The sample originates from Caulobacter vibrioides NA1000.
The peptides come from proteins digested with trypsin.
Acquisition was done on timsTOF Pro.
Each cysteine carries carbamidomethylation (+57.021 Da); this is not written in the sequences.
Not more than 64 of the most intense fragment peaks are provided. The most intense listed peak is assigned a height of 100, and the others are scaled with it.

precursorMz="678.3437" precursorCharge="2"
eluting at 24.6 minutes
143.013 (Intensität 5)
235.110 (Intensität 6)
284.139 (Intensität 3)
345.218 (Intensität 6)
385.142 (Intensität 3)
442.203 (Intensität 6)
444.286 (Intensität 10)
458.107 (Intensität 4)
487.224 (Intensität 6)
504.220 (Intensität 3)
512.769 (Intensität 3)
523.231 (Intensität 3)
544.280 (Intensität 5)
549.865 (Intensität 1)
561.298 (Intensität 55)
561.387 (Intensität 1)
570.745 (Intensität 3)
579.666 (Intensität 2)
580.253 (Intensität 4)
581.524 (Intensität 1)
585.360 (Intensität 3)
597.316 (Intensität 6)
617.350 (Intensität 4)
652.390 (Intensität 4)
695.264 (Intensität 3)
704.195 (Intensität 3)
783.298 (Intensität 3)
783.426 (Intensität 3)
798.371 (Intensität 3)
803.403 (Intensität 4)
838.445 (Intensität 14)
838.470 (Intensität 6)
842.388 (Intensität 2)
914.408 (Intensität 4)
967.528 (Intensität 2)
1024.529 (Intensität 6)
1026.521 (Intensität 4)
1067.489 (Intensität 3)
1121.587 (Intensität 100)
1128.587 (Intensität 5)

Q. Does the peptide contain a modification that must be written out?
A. None to report.

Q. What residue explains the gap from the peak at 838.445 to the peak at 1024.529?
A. The gap amounts to 186.084; the matching residue is tryptophan (W) at residue mass 186.079.

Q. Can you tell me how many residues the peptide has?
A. The peptide is 12 residues long.

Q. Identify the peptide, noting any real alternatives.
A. {"YAPWGEHAVAVR": "secure, 99%"}

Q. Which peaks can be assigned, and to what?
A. 235.110 is b2; 284.139 is int(PW); 345.218 is y3; 444.286 is y4; 512.769 is y9^2+; 561.298 is y10^2+; 652.390 is y6; 838.445 is y8; 1024.529 is y9; 1121.587 is y10

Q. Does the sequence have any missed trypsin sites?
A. Zero.